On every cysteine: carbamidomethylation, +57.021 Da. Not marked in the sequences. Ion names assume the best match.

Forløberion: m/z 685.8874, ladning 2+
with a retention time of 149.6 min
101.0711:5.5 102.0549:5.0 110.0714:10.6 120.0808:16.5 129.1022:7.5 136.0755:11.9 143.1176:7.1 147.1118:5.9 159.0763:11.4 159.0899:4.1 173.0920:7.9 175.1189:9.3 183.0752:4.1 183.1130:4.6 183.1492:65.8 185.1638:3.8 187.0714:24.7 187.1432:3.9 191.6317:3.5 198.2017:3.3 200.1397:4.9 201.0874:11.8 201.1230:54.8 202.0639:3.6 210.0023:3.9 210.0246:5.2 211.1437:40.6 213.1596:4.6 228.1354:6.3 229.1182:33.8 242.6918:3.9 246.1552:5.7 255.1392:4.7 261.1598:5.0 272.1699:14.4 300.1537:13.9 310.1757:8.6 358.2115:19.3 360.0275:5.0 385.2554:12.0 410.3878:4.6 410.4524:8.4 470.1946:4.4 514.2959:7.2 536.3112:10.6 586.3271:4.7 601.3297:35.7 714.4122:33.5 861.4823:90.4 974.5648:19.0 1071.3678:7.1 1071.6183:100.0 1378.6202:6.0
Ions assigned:
- 102.0549: Imm-E
- 120.0808: Imm-F
- 159.0763: a2
- 175.1189: y1
- 183.1130: internal LS-H2O
- 183.1492: internal IP-CO
- 187.0714: b2
- 201.1230: internal LS
- 211.1437: internal IP
- 261.1598: internal IF
- 272.1699: y2
- 300.1537: b3
- 358.2115: internal PIF
- 385.2554: y3
- 514.2959: y4
- 536.3112: y9++
- 601.3297: y5
- 714.4122: y6
- 861.4823: y7
- 974.5648: y8
- 1071.6183: y9
Proposed sequence: DAIPIFLSEIPR
Reliability: 99%
Elemental formula: C64H103N15O18 | Monoisotopic mass: 1369.7606 Da | Precursor error: -0.2 ppm | Bond coverage: 10 of 11 | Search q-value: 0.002 | Source protein: Acetyl-CoA hydrolase (DPMN_118907, A0A9D4GI90)

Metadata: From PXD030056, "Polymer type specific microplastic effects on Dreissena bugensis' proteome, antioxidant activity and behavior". Species sampled: Dreissena rostriformis bugensis. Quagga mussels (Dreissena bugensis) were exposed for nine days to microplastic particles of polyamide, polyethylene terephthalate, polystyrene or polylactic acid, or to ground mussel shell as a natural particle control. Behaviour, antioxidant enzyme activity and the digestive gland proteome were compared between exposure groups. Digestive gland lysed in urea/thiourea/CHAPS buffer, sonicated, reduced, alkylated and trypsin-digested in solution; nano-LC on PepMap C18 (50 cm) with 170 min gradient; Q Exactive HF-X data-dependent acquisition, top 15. Protein digestion was performed with trypsin. The peptides were measured on Q Exactive HF-X.